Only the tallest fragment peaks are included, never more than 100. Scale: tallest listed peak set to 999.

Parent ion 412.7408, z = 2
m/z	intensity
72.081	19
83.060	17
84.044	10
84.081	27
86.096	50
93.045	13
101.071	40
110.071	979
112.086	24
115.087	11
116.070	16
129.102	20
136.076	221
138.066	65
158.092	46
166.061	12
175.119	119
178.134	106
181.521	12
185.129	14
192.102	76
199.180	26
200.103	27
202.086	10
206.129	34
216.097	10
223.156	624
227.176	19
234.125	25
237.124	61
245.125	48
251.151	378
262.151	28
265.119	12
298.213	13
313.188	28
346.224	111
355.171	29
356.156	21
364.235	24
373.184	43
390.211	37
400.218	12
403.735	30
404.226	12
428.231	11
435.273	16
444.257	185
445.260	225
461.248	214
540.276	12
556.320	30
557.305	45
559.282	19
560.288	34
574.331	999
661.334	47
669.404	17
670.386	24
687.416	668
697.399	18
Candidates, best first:
#1 HLLAQSR - near certain, 99%
Modifications: none
Molecular formula: C35H61N13O10
Matched intensity: 78%
Bond coverage: 6 of 6
Source protein: Alanine--tRNA ligase (TGME49_219540, S8EMZ1)
Position in protein: 739-745
Taxon: Toxoplasma gondii
Matched peaks:
m/z 84.044: immonium Q-NH3
m/z 86.096: immonium L/I
m/z 101.071: immonium Q
m/z 110.071: immonium H
m/z 112.086: immonium R-NH3
m/z 158.092: y1-NH3
m/z 175.119: y1
m/z 185.129: LA internal
m/z 199.180: LL-CO internal
m/z 200.103: AQ internal
m/z 216.097: QS internal
m/z 223.156: a2
m/z 227.176: LL internal
m/z 245.125: y2-NH3
m/z 251.151: b2
m/z 262.151: y2
m/z 298.213: LLA internal
m/z 313.188: LAQ internal
m/z 346.224: b3-H2O
m/z 364.235: b3
m/z 373.184: y3-NH3
m/z 390.211: y3
m/z 400.218: LAQS internal
m/z 403.735: precursor-H2O²⁺
m/z 404.226: precursor-NH3²⁺
m/z 435.273: b4
m/z 461.248: y4
m/z 556.320: y5-H2O
m/z 557.305: y5-NH3
m/z 574.331: y5
m/z 669.404: y6-H2O
m/z 670.386: y6-NH3
m/z 687.416: y6

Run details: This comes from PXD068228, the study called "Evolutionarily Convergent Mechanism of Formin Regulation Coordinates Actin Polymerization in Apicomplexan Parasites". The sample originates from Toxoplasma gondii ME49. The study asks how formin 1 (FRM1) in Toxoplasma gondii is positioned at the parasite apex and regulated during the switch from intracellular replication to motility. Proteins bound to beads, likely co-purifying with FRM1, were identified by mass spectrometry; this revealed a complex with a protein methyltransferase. Experimental condition: strain: ME49; extract: in-gel tryptic digest. Proteins were subjected to digestion with trypsin. What were the spectra measured on? Orbitrap Eclipse.